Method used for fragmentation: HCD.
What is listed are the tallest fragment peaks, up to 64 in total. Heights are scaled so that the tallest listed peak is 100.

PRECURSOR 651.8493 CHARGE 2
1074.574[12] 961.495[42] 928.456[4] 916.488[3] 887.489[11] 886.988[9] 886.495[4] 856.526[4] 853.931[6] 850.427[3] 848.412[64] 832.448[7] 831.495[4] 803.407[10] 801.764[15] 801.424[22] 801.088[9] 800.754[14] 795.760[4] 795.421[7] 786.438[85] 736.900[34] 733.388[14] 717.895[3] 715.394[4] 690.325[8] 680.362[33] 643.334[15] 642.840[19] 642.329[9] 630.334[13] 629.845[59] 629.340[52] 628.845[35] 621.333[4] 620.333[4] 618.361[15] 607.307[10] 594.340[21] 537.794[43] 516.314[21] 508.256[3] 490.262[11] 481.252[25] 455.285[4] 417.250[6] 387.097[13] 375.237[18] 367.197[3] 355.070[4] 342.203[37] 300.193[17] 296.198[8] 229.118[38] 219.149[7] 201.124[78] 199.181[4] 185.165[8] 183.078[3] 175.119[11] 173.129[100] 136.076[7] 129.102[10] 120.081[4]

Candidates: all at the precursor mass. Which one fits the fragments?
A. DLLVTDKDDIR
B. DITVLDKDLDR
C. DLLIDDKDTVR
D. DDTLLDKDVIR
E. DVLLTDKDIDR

Selected: C, DLLIDDKDTVR. Ion types: b and y; matched: 9 for A, 5 for B, 16 for C, 3 for D and 2 for E.

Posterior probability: 99%
Explained peaks: 175.12 y1, 201.12 a2, 229.12 b2, 342.20 b3, 367.20 y6²⁺, 375.24 y3, 455.29 b4, 481.25 y8²⁺, 490.26 y4, 537.79 y9²⁺, 594.34 y10²⁺, 618.36 y5, 642.84 p-H2O²⁺, 643.33 p-NH3²⁺, 733.39 y6, 795.42 b7-H2O, 848.41 y7, 928.46 b8, 961.50 y8, 1074.57 y9